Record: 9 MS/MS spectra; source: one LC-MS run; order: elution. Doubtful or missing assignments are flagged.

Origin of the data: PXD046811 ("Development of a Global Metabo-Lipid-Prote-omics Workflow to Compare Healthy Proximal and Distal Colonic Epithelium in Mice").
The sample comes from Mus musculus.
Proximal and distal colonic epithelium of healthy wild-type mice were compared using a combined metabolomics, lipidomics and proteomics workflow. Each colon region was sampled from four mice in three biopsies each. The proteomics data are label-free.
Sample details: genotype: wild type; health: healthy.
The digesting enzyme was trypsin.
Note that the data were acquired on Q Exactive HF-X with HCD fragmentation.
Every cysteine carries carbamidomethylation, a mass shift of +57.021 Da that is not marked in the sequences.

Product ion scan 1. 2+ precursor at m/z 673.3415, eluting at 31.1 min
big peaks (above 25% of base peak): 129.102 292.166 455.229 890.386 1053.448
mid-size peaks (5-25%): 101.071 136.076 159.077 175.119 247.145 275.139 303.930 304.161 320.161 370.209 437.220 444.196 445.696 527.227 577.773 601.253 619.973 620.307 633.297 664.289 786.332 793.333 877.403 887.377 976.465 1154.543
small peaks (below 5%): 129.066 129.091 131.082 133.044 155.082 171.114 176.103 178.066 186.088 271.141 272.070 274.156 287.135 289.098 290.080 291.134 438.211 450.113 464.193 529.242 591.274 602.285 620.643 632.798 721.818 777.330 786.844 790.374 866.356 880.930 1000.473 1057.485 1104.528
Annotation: 175.12 = y(1) | 304.16 = y(2) | 602.29 = y(5) | 790.37 = y(7) | 877.40 = y(8) | 976.47 = y(9) | 1104.53 = y(11) | 171.11 = b(2) | 370.21 = b(5) | 287.14 = y(2)-17 | 1154.54 = b(13)-17
Match: VAAGAVSSTPSNER
Est. probability: 80%
Could also be: anything else (confidence 20%)

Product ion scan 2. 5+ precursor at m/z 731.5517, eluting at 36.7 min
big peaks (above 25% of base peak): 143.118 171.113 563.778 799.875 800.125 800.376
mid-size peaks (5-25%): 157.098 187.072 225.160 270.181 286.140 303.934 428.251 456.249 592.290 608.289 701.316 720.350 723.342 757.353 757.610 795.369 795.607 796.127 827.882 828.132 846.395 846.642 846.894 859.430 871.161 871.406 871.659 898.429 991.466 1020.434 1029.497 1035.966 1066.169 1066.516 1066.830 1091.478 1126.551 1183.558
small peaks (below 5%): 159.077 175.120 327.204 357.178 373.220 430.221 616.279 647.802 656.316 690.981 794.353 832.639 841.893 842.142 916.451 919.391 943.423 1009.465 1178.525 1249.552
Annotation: 175.12 = y(1) | 1126.55 = y(9) | 563.78 = y(9)^2+ | 1183.56 = y(10) | 592.29 = y(10)^2+ | 187.07 = b(2) | 428.25 = b(4) | 1009.47 = y(18)-17^2+ | 159.08 = a(2)
Match: GEIKLCDFGVSGQLIDSMANSFVGTRSYMSPER with an M+2 precursor
Est. probability: 25%
Could also be: anything else (confidence 75%)

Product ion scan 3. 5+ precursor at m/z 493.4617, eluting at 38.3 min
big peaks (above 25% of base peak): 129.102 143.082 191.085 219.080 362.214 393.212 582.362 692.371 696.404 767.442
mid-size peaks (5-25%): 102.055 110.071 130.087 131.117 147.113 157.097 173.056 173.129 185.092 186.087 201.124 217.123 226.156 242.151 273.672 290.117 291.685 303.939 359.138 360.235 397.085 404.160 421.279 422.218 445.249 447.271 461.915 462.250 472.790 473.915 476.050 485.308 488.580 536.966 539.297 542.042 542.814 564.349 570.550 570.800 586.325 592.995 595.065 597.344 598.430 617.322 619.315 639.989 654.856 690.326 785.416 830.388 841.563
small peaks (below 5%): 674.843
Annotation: 360.24 = y(3) | 447.27 = y(4) | 273.67 = y(5)^2+ | 542.81 = y(10)^2+ | 362.21 = y(10)^3+ | 692.37 = y(13)^2+ | 461.92 = y(13)^3+ | 536.97 = y(15)^3+ | 593.00 = y(17)^3+ | 185.09 = b(2) | 157.10 = a(2) | 462.25 = y(13)^3+ isotope
Match: SPDGNKSPAPKPSDLRPGDVSGKR with an M+1 precursor
Est. probability: 60%
Could also be: SPDGN[Deamidated]KSPAPKPSDLRPGDVSGKR (confidence 5%); anything else (confidence 35%)
The extra dalton could be deamidation or an isotope peak.

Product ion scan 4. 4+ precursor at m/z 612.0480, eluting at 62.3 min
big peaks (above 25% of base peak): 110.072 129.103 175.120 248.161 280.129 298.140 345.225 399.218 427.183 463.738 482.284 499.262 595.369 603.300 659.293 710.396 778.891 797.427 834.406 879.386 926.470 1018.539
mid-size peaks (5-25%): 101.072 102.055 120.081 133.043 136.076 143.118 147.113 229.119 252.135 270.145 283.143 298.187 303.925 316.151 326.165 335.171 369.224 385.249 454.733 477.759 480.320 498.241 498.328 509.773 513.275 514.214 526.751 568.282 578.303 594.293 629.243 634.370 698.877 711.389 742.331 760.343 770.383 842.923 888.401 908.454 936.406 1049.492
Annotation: 147.11 = y(1) | 248.16 = y(2) | 1018.54 = y(8) | 509.77 = y(8)^2+ | 578.30 = y(9)^2+ | 698.88 = y(11)^2+ | 778.89 = y(12)^2+ | 842.92 = y(13)^2+ | 499.26 = b(4) | 659.29 = b(5) | 760.34 = b(6) | 888.40 = b(7) | 129.10 = y(1)-18 | 770.38 = y(12)-17^2+ | 834.41 = y(13)-17^2+ | 742.33 = b(6)-18 | 101.07 = imm Q | 110.07 = imm H | 133.04 = imm C(cam)
Match: NRLDCTQCLQHPWLMKDTK with an M+1 precursor
Est. probability: 99%
Could also be: none close
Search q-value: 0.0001
Organism: Mus musculus

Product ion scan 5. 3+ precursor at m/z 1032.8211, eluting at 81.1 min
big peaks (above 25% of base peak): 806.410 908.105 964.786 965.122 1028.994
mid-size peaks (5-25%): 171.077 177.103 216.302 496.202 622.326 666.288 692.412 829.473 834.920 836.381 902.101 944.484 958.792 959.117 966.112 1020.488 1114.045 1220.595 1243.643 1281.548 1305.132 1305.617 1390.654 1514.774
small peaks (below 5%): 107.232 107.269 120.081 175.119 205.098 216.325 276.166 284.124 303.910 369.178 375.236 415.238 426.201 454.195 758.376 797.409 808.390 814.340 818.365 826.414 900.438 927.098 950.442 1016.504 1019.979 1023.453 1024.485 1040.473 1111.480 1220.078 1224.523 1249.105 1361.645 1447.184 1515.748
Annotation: 175.12 = y(1) | 276.17 = y(2) | 375.24 = y(3) | 692.41 = y(6) | 829.47 = y(7) | 415.24 = y(7)^2+ | 944.48 = y(8) | 1243.64 = y(11) | 622.33 = y(11)^2+ | 1514.77 = y(14) | 806.41 = y(15)^2+ | 834.92 = y(16)^2+ | 900.44 = y(17)^2+ | 1028.99 = y(20)^2+ | 1114.05 = y(22)^2+ | 1220.08 = y(24)^2+ | 1305.13 = y(26)^2+ | 1361.65 = y(27)^2+ | 964.79 = y(29)^3+ | 205.10 = b(2) | 1040.47 = b(11) | 797.41 = y(15)-18^2+ | 826.41 = y(16)-17^2+ | 1019.98 = y(20)-18^2+ | 1020.49 = y(20)-17^2+ | 177.10 = a(2) | 284.12 = int. P[Oxidation]GP[Oxidation] | 369.18 = int. PP[Oxidation]GT | 454.20 = int. P[Oxidation]GP[Oxidation]P[Oxidation]G | 496.20 = int. P[Oxidation]P[Oxidation]GPD | 120.08 = imm F | 965.12 = y(29)^3+ isotope
Match: GFP[Oxidation]GP[Oxidation]P[Oxidation]GPDGLP[Oxidation]GSMGPP[Oxidation]GTP[Oxidation]SVDHGFLVTR
Est. probability: 65%
Could also be: anything else (confidence 35%)

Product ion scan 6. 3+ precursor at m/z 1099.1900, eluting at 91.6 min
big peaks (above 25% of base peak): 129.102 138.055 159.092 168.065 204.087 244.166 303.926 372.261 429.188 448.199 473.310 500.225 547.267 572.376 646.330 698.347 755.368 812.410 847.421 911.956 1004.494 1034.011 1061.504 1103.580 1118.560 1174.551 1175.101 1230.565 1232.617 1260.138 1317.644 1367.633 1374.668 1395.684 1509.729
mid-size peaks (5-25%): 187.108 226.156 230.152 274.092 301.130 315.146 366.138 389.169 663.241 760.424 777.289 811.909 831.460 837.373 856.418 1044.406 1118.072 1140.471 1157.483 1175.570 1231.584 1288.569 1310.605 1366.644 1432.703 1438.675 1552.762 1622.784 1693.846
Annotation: 244.17 = y(2) | 372.26 = y(3) | 473.31 = y(4) | 572.38 = y(5) | 1103.58 = y(10) | 1232.62 = y(11) | 1395.68 = y(12) | 698.35 = y(12)^2+ | 1509.73 = y(13) | 755.37 = y(13)^2+ | 811.91 = y(14)^2+ | 1693.85 = y(15) | 847.42 = y(15)^2+ | 1004.49 = y(17)^2+ | 1061.50 = y(18)^2+ | 1118.07 = y(19)^2+ | 1260.14 = y(22)^2+ | 187.11 = b(2) | 389.17 = b(4) | 663.24 = b(6) | 777.29 = b(7) | 1288.57 = b(12) | 129.10 = y(1)-18 | 226.16 = y(2)-18 | 1044.41 = b(10)-17 | 1157.48 = b(11)-17 | 230.15 = int. TK | 301.13 = int. NW | 315.15 = int. WQ | 429.19 = int. NWQ | 500.23 = int. NWQA | 159.09 = imm W | 812.41 = y(14)^2+ isotope
Match: VSDSCNNGNLINWQALNYEDN[Ammonia-loss]GYVVTKPK
Est. probability: 70%
Could also be: anything else (confidence 30%)

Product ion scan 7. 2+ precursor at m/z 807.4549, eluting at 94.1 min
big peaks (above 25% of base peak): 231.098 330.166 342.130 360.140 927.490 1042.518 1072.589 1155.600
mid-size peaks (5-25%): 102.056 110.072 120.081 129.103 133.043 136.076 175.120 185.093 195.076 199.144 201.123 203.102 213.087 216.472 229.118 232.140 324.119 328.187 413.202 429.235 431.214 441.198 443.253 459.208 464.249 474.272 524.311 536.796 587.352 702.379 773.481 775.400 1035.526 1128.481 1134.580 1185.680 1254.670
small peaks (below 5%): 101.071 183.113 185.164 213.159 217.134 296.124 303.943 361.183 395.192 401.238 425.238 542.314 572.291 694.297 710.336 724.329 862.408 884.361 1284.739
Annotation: 773.48 = y(7) | 1072.59 = y(10) | 536.80 = y(10)^2+ | 1185.68 = y(11) | 1284.74 = y(12) | 231.10 = b(2) | 330.17 = b(3) | 429.24 = b(4) | 542.31 = b(5) | 129.10 = y(1)-18 | 213.09 = b(2)-18 | 524.31 = b(5)-18 | 203.10 = a(2) | 401.24 = a(4) | 328.19 = int. EVV | 413.20 = int. LPSD | 102.06 = imm E
Match: TEVVLPSDPITTLTK
Est. probability: 85%
Could also be: anything else (confidence 15%)
Error: +1.8 ppm
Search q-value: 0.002
Organism: Mus musculus
Cleavage: one end was not made by the enzyme

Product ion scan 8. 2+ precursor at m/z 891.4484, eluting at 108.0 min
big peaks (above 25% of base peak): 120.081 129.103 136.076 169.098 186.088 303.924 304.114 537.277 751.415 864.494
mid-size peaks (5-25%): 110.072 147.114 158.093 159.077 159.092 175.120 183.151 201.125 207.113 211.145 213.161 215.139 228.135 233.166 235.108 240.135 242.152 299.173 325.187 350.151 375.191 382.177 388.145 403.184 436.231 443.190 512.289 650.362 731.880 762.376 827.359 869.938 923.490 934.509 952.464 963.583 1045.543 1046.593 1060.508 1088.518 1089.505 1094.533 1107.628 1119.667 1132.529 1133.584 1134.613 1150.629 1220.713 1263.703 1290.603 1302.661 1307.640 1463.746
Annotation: 175.12 = y(1) | 436.23 = y(3) | 537.28 = y(4) | 650.36 = y(5) | 751.42 = y(6) | 864.49 = y(7) | 1150.63 = y(9) | 1263.70 = y(10) | 186.09 = b(2) | 388.15 = b(4) | 1132.53 = b(10) | 1133.58 = y(9)-17 | 158.09 = a(2) | 120.08 = imm F
Match: NASDMIDK[Carbamyl]LTLTFNR
Est. probability: 90%
Could also be: none close
Error: +2.5 ppm
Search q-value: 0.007
Organism: Mus musculus

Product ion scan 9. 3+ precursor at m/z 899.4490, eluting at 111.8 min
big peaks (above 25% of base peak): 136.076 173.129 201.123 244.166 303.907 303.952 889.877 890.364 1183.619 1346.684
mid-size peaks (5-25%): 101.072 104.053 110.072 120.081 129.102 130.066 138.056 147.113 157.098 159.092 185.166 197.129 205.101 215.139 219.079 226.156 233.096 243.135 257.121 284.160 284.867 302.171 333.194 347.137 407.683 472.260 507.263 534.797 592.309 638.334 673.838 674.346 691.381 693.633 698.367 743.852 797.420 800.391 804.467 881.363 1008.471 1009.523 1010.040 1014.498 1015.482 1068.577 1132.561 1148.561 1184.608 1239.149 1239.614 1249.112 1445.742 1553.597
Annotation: 147.11 = y(1) | 333.19 = y(2) | 698.37 = y(5) | 797.42 = y(6) | 1068.58 = y(9) | 534.80 = y(9)^2+ | 1183.62 = y(10) | 592.31 = y(10)^2+ | 1346.68 = y(11) | 673.84 = y(11)^2+ | 1445.74 = y(12) | 1009.52 = y(17)^2+ | 201.12 = b(2) | 302.17 = b(3) | 1132.56 = b(20)^2+ | 129.10 = y(1)-18 | 1239.61 = y(21)-17^2+ | 284.16 = b(3)-18 | 173.13 = a(2) | 197.13 = int. TI-18 | 205.10 = int. TM-28 | 215.14 = int. TI | 233.10 = int. TM | 347.14 = int. TMN | 104.05 = imm M | 110.07 = imm H | 136.08 = imm Y | 159.09 = imm W
Match: TVTMNMTAWTIVYN[Deamidated]GTLVHEVWK with an M+1 precursor
Est. probability: 85%
Could also be: anything else (confidence 15%)
Organism: Mus musculus